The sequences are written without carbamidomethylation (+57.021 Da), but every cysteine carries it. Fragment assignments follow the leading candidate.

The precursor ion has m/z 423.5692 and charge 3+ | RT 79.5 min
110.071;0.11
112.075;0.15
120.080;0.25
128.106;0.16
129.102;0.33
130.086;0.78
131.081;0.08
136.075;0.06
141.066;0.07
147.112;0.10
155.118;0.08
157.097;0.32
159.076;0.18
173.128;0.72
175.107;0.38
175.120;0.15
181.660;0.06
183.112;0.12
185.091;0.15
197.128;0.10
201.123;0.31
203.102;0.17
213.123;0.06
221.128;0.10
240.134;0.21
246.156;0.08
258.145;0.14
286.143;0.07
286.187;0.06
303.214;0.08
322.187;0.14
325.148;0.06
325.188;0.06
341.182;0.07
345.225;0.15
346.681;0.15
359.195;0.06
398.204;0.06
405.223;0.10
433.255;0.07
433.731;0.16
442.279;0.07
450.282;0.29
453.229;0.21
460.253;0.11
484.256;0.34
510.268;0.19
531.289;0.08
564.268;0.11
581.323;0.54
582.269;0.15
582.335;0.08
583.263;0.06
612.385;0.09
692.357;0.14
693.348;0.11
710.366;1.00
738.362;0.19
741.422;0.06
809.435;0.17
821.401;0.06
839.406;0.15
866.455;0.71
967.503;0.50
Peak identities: 175.120 is y1 +R, 246.156 is y2 +A, 345.225 is y3 +V, 460.253 is y4 +D, 531.289 is y5 +A, 741.422 is y7 +PL, 510.268 is b4-H2O
Putative IDs:
1) ELERPLADVAR (0.90)
PTMs: none
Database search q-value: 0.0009
Source protein: Possible conserved membrane protein (Rv0314c, O07241)
Protein positions: 22-32
Precursor neutral mass: 1267.686 Da

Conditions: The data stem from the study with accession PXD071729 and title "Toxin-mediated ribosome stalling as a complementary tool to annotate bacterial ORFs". Species of origin: Mycobacterium tuberculosis H37Rv. The peptides result from digestion with trypsin. Recorded on Orbitrap Eclipse.